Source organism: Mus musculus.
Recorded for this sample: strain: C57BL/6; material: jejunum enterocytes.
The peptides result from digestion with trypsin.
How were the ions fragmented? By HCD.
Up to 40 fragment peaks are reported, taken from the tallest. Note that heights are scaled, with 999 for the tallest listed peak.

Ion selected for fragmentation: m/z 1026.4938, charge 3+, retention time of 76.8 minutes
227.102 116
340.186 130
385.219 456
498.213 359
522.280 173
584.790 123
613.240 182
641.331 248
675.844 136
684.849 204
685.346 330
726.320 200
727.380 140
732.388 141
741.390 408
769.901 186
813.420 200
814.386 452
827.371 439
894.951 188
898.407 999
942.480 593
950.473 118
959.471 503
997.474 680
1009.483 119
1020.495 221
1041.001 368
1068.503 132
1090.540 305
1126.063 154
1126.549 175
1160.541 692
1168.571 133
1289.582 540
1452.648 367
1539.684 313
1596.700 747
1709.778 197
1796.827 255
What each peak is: 898.407 is y7, 1596.700 is y13, 1160.541 is y9, 997.474 is y8, 942.480 is b7, 1289.582 is y10, 959.471 is b16²⁺, 385.219 is b3, 814.386 is b6, 827.371 is y6, 741.390 is b12²⁺, 1041.001 is b17²⁺, 1452.648 is y11, 498.213 is y3, 685.346 is b5, 1539.684 is y12, 1090.540 is b18²⁺, 1796.827 is y15, 641.331 is b10²⁺, 1020.495 is parent-H2O³⁺, 684.849 is b11²⁺, 726.320 is y5, 813.420 is b14²⁺, 1709.778 is y14, 894.951 is b15²⁺, 769.901 is b13²⁺, 613.240 is y4, 522.280 is b4, 1126.063 is b19²⁺, 732.388 is b12-H2O²⁺, 675.844 is b11-H2O²⁺, 1168.571 is b9, 1068.503 is y18²⁺, 340.186 is int PEL, 584.790 is b9²⁺, 950.473 is b16-H2O²⁺, 227.102 is int PE
Putative peptide: RLDHYEKPELSLGSYEYVATLDYC[Carbamidomethyl]R, probability 99%
PTMs: carbamidomethylation on C24
Molecular formula: C137H205N35O44S
Monoisotopic mass: 3076.4600 Da
Precursor error: -0.2 ppm
Explained intensity: 97%
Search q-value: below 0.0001
Source protein: SEC24 homolog D, COPII coat complex component (Sec24d, Q6NXL1)
Location: 408-432
Organism: Mus musculus